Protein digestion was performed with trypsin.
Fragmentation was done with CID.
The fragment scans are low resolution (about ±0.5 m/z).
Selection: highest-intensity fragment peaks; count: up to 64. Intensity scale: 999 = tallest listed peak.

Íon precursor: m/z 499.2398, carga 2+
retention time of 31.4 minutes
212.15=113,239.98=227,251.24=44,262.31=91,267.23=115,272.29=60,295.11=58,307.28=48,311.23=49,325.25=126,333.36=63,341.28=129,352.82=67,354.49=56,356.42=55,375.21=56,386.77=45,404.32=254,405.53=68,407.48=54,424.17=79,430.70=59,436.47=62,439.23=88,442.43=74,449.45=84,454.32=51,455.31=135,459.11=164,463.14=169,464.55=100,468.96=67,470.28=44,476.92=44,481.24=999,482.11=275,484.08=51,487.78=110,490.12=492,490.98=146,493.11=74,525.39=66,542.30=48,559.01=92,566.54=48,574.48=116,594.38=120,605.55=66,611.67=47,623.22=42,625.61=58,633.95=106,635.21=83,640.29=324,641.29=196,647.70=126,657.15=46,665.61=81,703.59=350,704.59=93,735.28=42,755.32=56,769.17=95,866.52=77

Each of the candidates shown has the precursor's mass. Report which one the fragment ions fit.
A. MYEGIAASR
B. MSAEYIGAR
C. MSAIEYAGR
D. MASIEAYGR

Chosen: A (MYEGIAASR). The counts of b and y ions that match are 11 for A, 2 for B, 2 for C and 2 for D.

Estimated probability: 90%
Annotated peaks:
262.31,y2
267.23,a2
333.36,y3
404.32,y4
424.17,b3
481.24,b4
482.11,b4 13C
490.12,precursor-H2O++
574.48,y6
594.38,b5
703.59,y7
704.59,y7 13C
866.52,y8